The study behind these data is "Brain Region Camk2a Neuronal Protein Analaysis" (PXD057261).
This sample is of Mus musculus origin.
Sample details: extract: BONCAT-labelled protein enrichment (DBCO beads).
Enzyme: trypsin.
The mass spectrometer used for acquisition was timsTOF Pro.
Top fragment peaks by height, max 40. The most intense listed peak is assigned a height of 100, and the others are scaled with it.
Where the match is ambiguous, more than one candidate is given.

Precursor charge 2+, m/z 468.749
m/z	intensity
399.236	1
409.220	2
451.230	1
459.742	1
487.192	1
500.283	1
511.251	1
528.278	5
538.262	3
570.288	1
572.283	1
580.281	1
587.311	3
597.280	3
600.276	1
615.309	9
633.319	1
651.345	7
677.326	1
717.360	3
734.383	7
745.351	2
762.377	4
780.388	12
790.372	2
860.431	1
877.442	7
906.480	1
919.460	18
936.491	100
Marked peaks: b3 399.236; y3 409.220; parent-18^2+ 459.742; a4 500.283; b4-17 511.251; b4 528.278; y4 538.262; a5 587.311; b5 615.309; y5 651.345; a6 734.383; b6-17 745.351; b6 762.377; y6 780.388; parent 936.491
Ranking:
* RELESFR [0.99]
Elemental formula: C40H65N13O13
Monoisotopic mass: 935.4825 Da
Intensity explained: 78%
Source protein: Tectonin beta-propeller repeat-containing protein 1 (Tecpr1, Q80VP0)
Precursor neutral mass: 935.483 Da
Order not shown by the fragments: none